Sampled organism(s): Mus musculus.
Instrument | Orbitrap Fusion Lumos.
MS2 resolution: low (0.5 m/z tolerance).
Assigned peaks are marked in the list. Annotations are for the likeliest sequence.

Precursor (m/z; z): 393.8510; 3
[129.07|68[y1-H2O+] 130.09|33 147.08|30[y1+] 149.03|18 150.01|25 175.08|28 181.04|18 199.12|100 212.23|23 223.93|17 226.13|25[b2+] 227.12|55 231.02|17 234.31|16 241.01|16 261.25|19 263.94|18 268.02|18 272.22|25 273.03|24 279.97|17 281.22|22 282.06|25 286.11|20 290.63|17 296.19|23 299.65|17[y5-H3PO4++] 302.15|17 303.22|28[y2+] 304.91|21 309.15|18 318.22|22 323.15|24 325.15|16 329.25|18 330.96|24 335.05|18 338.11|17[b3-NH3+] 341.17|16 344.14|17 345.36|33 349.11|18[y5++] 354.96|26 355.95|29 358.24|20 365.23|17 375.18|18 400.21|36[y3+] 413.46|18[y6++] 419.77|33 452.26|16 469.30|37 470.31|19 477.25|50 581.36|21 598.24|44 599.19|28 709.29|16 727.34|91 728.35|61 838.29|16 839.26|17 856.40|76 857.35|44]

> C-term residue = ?
It is lysine (K).

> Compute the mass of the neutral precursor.
Neutral mass = 3 × (m/z − 1.00728) = 1178.531 Da.

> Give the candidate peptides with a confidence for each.
KPEEES(+79.97)PRK
Probability: 0.99

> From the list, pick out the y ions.
y1, y2, y3, y5 and y6.